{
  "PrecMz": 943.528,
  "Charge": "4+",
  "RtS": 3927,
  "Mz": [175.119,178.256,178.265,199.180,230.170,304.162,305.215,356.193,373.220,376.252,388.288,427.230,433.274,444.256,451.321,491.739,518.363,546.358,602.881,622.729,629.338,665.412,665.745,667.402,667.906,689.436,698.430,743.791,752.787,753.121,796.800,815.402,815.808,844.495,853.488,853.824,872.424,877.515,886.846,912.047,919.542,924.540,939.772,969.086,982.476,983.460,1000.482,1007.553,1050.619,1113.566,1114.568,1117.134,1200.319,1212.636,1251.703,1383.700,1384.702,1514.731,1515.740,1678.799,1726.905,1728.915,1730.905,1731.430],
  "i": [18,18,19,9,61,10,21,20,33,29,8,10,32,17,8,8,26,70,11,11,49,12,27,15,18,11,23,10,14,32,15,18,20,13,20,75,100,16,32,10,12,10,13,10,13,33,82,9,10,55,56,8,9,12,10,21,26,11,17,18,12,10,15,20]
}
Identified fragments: y1 (175.119), y3 (373.220), y4 (444.256), y6 (629.338), y8 (815.402), y9 (872.424), y10 (1000.482), y11 (1113.566), y12 (1212.636), y14 (1383.700), y15 (1514.731), b1 (376.252), b2 (433.274), b3 (546.358), b6++ (602.881), b7++ (667.402), b10+++ (665.412), b11+++ (698.430), b12+++ (752.787), b15+++ (853.488), y3-NH3 (356.193), y4-NH3 (427.230), y10-H2O (982.476), y10-NH3 (983.460), y10-H2O++ (491.739), a3 (518.363), whole tag (305.215), b10+++ M+1 (665.745), b7++ M+1 (667.906), b12+++ M+1 (753.121), b15+++ M+1 (853.824), y11 M+1 (1114.568), y14 M+1 (1384.702), y15 M+1 (1515.740)
Sequence: [TMTpro]-AGIPK[TMTpro]EEVK[TMTpro]EVYMGNVIQGGEGQAPTR with an M+1 precursor (fairly confident)
Modified residues: a TMTpro tag on the N-terminus, a TMTpro tag on K5 and a TMTpro tag on K9
Chemical formula: C147[13C]21H276N38[15N]6O50S
Calculated monoisotopic mass: 3769.0654 Da
Bonds covered: 18 of 26
Source protein: Acetyl-CoA acetyltransferase, mitochondrial (Acat1, Q8QZT1)
Species: Mus musculus
Measured neutral mass: 3770.083 Da (M+1 peak)

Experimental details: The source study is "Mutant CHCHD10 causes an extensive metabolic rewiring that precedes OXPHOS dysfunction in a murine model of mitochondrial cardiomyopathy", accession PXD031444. Origin (species): Mus musculus. Recorded for this sample: material: heart. Digestion of the proteins employed trypsin. Instrument and fragmentation method: Orbitrap Fusion Lumos, HCD.